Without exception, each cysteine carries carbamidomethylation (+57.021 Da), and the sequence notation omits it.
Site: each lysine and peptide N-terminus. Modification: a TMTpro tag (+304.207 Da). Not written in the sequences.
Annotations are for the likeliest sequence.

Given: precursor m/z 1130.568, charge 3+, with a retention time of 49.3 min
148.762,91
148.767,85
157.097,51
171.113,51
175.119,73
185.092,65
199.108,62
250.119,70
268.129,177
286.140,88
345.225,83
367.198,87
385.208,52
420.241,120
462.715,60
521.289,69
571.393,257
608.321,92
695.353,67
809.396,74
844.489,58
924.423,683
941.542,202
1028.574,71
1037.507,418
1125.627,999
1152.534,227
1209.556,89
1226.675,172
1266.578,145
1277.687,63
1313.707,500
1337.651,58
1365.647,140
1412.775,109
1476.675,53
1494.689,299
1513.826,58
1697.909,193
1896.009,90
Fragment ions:
175.119: y_1 +R
345.225: y_3 +GL
571.393: y_5 +LL
844.489: y_8 +SAD
941.542: y_9 +P
1028.574: y_10 +S
1125.627: y_11 +P
1226.675: y_12 +T
1313.707: y_13 +S
1412.775: y_14 +V
1513.826: y_15 +T
1697.909: y_17 +PS
1896.009: y_19 +PT
420.241: b_1 +D
521.289: b_2 +T
608.321: b_3 +S
695.353: b_4 +S
809.396: b_5 +N
924.423: b_6 +D
1037.507: b_7 +I
1152.534: b_8 +N(+0.98)
1209.556: b_9 +G
1266.578: b_10 +G
1365.647: b_11 +V
1494.689: b_12 +E
1476.675: b_12-H2O
1337.651: a_11
157.097: internal-GV
171.113: internal-LG
185.092: internal-PS
199.108: internal-PT
286.140: internal-IN(+0.98)G
385.208: internal-PSTV
Proposed peptides:
  DTSSNDIN(+0.98)GGVEPTPSTVSTPSPSADLLGLR (prob. 0.99)
PTMs: deamidation on N8
Calculated mass: 3388.6806 Da
Matched intensity: 90%
Bonds covered: 24 of 30
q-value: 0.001
Protein's organism: Mus musculus
Observed mass: 3388.682 Da

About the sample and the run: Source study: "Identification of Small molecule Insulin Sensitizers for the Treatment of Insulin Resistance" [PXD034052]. Source species: Mus musculus. Proteins were proteolysed with trypsin. Mass spectrometer: Orbitrap Eclipse. Fragmentation method: HCD.